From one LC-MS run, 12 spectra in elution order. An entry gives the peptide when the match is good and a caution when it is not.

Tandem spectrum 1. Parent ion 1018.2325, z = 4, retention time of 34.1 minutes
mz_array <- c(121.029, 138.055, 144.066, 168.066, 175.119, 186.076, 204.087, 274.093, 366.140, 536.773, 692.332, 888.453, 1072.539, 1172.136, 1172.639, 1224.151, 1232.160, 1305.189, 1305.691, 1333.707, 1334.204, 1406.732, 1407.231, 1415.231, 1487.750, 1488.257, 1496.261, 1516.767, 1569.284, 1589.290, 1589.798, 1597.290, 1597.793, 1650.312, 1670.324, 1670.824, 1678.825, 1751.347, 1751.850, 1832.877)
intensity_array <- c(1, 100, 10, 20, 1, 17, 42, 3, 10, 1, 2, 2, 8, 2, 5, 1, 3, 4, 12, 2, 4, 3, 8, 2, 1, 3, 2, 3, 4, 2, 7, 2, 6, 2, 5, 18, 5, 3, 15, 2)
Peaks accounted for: 175.119 is y1 +R; 692.332 is y7; 888.453 is y9 +PV; 1072.539 is y11 +PS; 536.773 is y11²⁺; 138.055 is HexNAc fragment; 144.066 is HexNAc fragment; 168.066 is HexNAc-2H2O; 186.076 is HexNAc-H2O; 204.087 is HexNAc; 366.140 is HexHexNAc; 1232.160 is Y1²⁺; 1305.189 is Y1+Fuc²⁺; 1333.707 is Y2²⁺; 1406.732 is Y2+Fuc²⁺; 1334.204 is Y2²⁺ 13C; 1407.231 is Y2+Fuc²⁺ 13C
Peptide: [TMTpro]-RAN[Glycan:HexNAc5Hex4Fuc1]TSALAVPSPVSNSASAR (good)
Modified residues: a TMTpro tag on the N-terminus and an N-glycan of composition HexNAc5Hex4Fuc1 on N3
Error: +2.3 ppm
Source protein: Laminin subunit beta-2 (LAMB2, P55268)
Location: 1346-1365
Measured neutral mass: 4068.901 Da

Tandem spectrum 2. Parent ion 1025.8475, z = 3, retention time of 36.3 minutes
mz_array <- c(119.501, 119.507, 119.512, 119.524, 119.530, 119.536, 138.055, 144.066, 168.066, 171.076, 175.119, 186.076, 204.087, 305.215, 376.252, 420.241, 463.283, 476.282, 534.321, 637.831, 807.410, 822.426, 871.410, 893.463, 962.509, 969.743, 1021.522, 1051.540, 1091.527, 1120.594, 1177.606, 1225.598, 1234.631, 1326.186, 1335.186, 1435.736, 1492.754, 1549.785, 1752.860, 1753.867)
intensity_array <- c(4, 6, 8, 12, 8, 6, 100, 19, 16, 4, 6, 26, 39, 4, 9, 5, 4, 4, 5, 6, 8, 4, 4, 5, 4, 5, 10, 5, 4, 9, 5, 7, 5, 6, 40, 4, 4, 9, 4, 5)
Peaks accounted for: 175.119 is y1 +R; 476.282 is y4 +TVT; 1051.540 is y11; 1225.598 is y13 +SS; 1435.736 is y15 +PI; 1492.754 is y16 +G; 1549.785 is y17 +G; 376.252 is b1 +[TMTpro]-A; 463.283 is b2 +S; 534.321 is b3 +A; 822.426 is b7; 893.463 is b8 +A; 1021.522 is b9 +Q; 1120.594 is b10 +V; 1177.606 is b11 +G; 1234.631 is b12 +G; 138.055 is HexNAc fragment; 144.066 is HexNAc fragment; 168.066 is HexNAc-2H2O; 186.076 is HexNAc-H2O; 204.087 is HexNAc; 1335.186 is Y0²⁺; 305.215 is tag ion
Peptide: [TMTpro]-ASASGSGAQVGGPISSGSSASSVTVTR with O-linked sugar of composition HexNAc2 (+406.159 Da); the site is not settled (good)
Measured neutral mass: 3074.521 Da

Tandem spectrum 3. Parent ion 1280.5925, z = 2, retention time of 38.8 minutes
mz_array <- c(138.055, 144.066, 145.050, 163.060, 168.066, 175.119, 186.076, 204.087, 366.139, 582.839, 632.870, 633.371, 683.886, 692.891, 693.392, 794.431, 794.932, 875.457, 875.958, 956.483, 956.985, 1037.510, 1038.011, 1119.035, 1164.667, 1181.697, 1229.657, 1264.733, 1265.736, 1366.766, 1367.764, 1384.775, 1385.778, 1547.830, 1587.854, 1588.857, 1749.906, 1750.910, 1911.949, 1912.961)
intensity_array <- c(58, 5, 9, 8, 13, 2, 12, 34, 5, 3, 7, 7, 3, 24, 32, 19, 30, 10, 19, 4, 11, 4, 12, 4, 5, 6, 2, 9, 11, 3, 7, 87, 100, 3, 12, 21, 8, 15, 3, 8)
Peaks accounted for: no ion series assigned
Peptide: none found
Measured neutral mass: 2559.170 Da

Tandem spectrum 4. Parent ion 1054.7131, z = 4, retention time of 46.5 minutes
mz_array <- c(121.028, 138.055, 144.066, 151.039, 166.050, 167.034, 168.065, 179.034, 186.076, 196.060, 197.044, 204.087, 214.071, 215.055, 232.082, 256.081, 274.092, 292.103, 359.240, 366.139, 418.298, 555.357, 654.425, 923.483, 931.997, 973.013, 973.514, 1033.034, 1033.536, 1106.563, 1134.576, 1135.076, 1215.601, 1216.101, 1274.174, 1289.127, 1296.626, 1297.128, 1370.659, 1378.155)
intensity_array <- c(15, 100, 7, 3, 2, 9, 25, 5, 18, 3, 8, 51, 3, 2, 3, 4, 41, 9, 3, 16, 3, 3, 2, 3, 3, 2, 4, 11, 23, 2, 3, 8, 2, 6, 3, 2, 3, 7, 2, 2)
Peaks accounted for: 359.240 is y3 +ALR; 418.298 is b1 +[TMTpro]-L; 555.357 is b2 +H; 654.425 is b3 +V; 138.055 is HexNAc fragment; 144.066 is HexNAc fragment; 168.065 is HexNAc-2H2O; 186.076 is HexNAc-H2O; 204.087 is HexNAc; 366.139 is HexHexNAc; 1033.034 is Y1²⁺; 1134.576 is Y2²⁺; 1215.601 is Y3²⁺; 1296.626 is Y4²⁺; 1033.536 is Y1²⁺ 13C; 1135.076 is Y2²⁺ 13C; 1216.101 is Y3²⁺ 13C; 1297.128 is Y4²⁺ 13C
Peptide: [TMTpro]-LHVGNYNGTAGDALR with an N-glycan of about 2353 Da, composition not settled, taking the precursor as the M+1 isotope peak (good)
Measured neutral mass: 4214.823 Da

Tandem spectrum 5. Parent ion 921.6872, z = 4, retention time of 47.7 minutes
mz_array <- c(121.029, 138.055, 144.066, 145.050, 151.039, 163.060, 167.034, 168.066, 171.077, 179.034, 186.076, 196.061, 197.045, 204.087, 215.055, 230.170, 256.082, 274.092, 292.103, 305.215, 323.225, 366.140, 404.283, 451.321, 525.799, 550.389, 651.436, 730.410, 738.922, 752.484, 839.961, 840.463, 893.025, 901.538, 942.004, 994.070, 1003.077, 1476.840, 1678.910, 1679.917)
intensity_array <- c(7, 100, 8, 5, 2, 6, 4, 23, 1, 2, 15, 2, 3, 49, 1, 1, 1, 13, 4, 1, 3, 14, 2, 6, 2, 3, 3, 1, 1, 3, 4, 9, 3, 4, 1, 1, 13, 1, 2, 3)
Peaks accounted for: 451.321 is y1 +K[TMTpro]; 550.389 is y2 +V; 651.436 is y3 +T; 752.484 is y4 +T; 404.283 is b1 +[TMTpro]-V; 138.055 is HexNAc fragment; 144.066 is HexNAc fragment; 168.066 is HexNAc-2H2O; 186.076 is HexNAc-H2O; 204.087 is HexNAc; 274.092 is NeuAc-H2O; 292.103 is NeuAc; 366.140 is HexHexNAc; 901.538 is Y0²⁺; 1003.077 is Y1²⁺; 305.215 is tag ion
Peptide: [TMTpro]-VFGSQNLTTVK[TMTpro] carrying about 1882 Da of N-glycan of unsettled composition (good)
Measured neutral mass: 3682.720 Da

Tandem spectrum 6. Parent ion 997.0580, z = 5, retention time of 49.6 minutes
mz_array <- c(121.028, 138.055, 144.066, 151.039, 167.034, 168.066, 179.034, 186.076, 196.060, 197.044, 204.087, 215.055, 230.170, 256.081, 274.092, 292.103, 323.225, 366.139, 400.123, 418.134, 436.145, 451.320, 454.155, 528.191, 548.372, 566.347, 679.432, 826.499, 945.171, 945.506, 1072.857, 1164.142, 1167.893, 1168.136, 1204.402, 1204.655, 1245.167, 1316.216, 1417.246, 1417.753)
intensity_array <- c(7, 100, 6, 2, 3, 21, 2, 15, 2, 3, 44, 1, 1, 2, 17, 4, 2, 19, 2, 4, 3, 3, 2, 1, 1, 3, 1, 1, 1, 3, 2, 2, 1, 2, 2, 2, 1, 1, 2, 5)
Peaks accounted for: no ion series assigned
Peptide: no confident match
Measured neutral mass: 4980.254 Da

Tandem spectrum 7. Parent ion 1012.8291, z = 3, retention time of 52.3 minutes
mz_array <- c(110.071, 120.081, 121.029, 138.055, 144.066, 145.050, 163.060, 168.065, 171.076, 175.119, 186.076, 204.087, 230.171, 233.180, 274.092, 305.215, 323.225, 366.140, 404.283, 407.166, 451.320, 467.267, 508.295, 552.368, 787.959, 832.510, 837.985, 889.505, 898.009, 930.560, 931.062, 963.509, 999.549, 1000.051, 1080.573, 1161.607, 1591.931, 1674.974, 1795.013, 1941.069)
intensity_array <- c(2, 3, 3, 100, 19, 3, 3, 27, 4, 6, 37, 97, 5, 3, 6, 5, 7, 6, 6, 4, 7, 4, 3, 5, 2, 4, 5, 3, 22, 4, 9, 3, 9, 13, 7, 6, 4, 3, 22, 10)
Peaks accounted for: 175.119 is y1 +R; 404.283 is b1 +[TMTpro]-V; 832.510 is b5; 138.055 is HexNAc fragment; 144.066 is HexNAc fragment; 168.065 is HexNAc-2H2O; 186.076 is HexNAc-H2O; 204.087 is HexNAc; 366.140 is HexHexNAc; 898.009 is Y1²⁺; 999.549 is Y2²⁺; 1080.573 is Y3²⁺; 1161.607 is Y4²⁺; 1591.931 is Y0; 1795.013 is Y1; 1941.069 is Y1+Fuc; 305.215 is tag ion; 1000.051 is Y2²⁺ 13C
Peptide: [TMTpro]-VSLLDNGTLTVR, glycosylated (about 1445 Da of glycan, composition uncertain) (good)
Measured neutral mass: 3035.465 Da

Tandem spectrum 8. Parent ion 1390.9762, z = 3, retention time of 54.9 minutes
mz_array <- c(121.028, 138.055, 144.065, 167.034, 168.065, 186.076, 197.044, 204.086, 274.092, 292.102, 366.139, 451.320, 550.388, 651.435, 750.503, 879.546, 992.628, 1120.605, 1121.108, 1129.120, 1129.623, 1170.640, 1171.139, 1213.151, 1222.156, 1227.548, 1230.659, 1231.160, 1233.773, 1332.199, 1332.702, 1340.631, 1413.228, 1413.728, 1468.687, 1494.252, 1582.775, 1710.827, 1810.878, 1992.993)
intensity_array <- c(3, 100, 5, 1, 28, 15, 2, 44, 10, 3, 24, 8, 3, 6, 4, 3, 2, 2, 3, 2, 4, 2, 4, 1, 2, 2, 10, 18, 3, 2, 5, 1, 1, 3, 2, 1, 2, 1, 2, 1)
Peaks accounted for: 451.320 is y1 +K[TMTpro]; 550.388 is y2 +V; 651.435 is y3 +T; 750.503 is y4 +V; 879.546 is y5 +E; 992.628 is y6 +I; 1233.773 is y8 +LQ; 138.055 is HexNAc fragment; 144.065 is HexNAc fragment; 168.065 is HexNAc-2H2O; 186.076 is HexNAc-H2O; 204.086 is HexNAc; 274.092 is NeuAc-H2O; 292.102 is NeuAc; 366.139 is HexHexNAc; 1129.120 is Y0²⁺; 1230.659 is Y1²⁺; 1332.199 is Y2²⁺; 1413.228 is Y3²⁺; 1494.252 is Y4²⁺; 1129.623 is Y0²⁺ 13C; 1231.160 is Y1²⁺ 13C; 1332.702 is Y2²⁺ 13C; 1413.728 is Y3²⁺ 13C
Peptide: [TMTpro]-N[Glycan:HexNAc4Hex5NeuAc1]TTC[Carbamidomethyl]QDLQIEVTVK[TMTpro] (good)
Modified residues: a TMTpro tag on the N-terminus, an N-glycan of composition HexNAc4Hex5NeuAc1 on N1, carbamidomethylation on C4 and a TMTpro tag on K14
Error: +0.4 ppm
Measured neutral mass: 4169.907 Da

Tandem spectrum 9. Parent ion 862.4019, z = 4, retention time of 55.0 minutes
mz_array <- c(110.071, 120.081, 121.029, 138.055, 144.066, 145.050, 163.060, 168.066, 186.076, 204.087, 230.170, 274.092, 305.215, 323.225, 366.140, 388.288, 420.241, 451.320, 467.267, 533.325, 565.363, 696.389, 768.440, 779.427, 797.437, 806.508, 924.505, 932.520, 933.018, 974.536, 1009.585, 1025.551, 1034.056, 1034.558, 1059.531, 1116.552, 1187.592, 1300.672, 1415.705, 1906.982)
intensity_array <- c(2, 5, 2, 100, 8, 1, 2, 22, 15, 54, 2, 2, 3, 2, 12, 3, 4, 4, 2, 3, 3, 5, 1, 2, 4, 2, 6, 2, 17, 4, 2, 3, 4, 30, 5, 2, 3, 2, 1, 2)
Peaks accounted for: 451.320 is y1 +K[TMTpro]; 565.363 is y2 +N; 806.508 is y5 +GAL; 420.241 is b1 +[TMTpro]-D; 533.325 is b2 +I; 696.389 is b3 +Y; 797.437 is b4 +T; 1059.531 is b6 +FD; 1116.552 is b7 +G; 1187.592 is b8 +A; 1300.672 is b9 +L; 779.427 is b4-H2O; 138.055 is HexNAc fragment; 144.066 is HexNAc fragment; 168.066 is HexNAc-2H2O; 186.076 is HexNAc-H2O; 204.087 is HexNAc; 366.140 is HexHexNAc; 933.018 is Y0²⁺; 1034.558 is Y1²⁺; 120.081 is immonium F; 305.215 is tag ion
Peptide: [TMTpro]-DIYTFDGALN[Glycan:HexNAc3Hex6]K[TMTpro] (good)
Modified residues: a TMTpro tag on the N-terminus, an N-glycan of composition HexNAc3Hex6 on N10 and a TMTpro tag on K11
Error: +0.2 ppm
Source protein: Leukocyte surface antigen CD47 (CD47, Q08722)
Location: 64-74
Measured neutral mass: 3445.578 Da

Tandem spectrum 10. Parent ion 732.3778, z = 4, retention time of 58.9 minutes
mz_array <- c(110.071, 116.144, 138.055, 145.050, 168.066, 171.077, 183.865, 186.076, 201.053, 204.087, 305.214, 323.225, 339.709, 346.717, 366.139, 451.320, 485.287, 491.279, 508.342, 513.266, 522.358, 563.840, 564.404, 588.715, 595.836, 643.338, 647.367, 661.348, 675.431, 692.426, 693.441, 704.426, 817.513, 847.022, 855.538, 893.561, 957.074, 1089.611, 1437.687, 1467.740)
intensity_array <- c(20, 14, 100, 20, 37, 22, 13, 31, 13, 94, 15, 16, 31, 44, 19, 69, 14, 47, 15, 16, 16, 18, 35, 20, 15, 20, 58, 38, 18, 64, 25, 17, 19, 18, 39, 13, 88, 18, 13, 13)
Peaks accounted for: 451.320 is y1 +K[TMTpro]; 564.404 is y2 +L; 693.441 is y3 +E; 893.561 is y5 +SL; 704.426 is b4; 817.513 is b5 +L; 675.431 is y3-H2O; 138.055 is HexNAc fragment; 168.066 is HexNAc-2H2O; 186.076 is HexNAc-H2O; 204.087 is HexNAc; 366.139 is HexHexNAc; 855.538 is Y0²⁺; 957.074 is Y1²⁺; 305.214 is tag ion
Peptide: [TMTpro]-TLAN[Glycan:HexNAc2Hex5]LSLELK[TMTpro] (good)
Modified residues: a TMTpro tag on the N-terminus, an N-glycan of composition HexNAc2Hex5 on N4 and a TMTpro tag on K10
Error: +0.3 ppm
Source protein: Hemicentin-1 (HMCN1, Q96RW7)
Location: 570-579
Measured neutral mass: 2925.482 Da

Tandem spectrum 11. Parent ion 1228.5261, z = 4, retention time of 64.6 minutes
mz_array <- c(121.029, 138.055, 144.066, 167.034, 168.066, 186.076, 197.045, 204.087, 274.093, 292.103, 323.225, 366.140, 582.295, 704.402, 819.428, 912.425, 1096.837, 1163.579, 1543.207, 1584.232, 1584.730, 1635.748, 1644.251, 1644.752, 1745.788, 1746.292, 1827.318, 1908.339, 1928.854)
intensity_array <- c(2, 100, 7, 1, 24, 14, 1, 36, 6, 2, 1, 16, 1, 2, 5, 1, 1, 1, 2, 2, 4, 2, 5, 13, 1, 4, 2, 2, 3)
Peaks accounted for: no ion series assigned
Peptide: unknown
Measured neutral mass: 4910.075 Da

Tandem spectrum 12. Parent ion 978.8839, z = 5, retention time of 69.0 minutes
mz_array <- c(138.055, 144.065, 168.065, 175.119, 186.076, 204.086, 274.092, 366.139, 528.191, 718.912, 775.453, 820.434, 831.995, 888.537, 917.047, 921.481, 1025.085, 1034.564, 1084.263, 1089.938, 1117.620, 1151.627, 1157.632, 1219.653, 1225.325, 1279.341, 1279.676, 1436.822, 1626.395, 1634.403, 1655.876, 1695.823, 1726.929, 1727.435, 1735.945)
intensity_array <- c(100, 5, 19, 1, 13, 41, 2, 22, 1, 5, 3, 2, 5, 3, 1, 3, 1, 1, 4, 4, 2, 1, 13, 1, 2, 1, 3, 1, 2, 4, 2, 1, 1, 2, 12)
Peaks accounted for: 175.119 is y1 +R; 820.434 is y7; 921.481 is y8 +T; 1034.564 is y9 +L; 1219.653 is y11 +AN; 1436.822 is b10; 718.912 is b10²⁺; 775.453 is b11²⁺ +L; 831.995 is b12²⁺ +L; 888.537 is b13²⁺ +L; 917.047 is b14²⁺ +G; 1025.085 is b16²⁺ +SE; 1117.620 is b18²⁺ +AN; 138.055 is HexNAc fragment; 144.065 is HexNAc fragment; 168.065 is HexNAc-2H2O; 186.076 is HexNAc-H2O; 204.086 is HexNAc; 366.139 is HexHexNAc; 528.191 is Hex2HexNAc; 1089.938 is Y0³⁺; 1157.632 is Y1³⁺; 1225.325 is Y2³⁺; 1279.341 is Y3³⁺; 1634.403 is Y0²⁺; 1735.945 is Y1²⁺; 1279.676 is Y3³⁺ 13C
Peptide: [TMTpro]-LSLHRPALEDLLLGSEAN[Glycan:HexNAc4Hex5]LTC[Carbamidomethyl]TLTGLR (good)
Modified residues: a TMTpro tag on the N-terminus, an N-glycan of composition HexNAc4Hex5 on N18 and carbamidomethylation on C21
Error: +0.7 ppm
Measured neutral mass: 4889.383 Da

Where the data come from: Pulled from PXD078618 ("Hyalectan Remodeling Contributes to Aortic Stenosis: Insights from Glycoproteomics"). Sampled organism(s): Homo sapiens. The sample: material: aortic valve leaflet; extract: guanidine HCl extract, glycopeptide enriched (HILIC-Z); multiplexed groups: control valve, noncalcified and calcified regions of diseased valve, pooled reference. Protease for the digest: trypsin. Instrument: Orbitrap Ascend, HCD.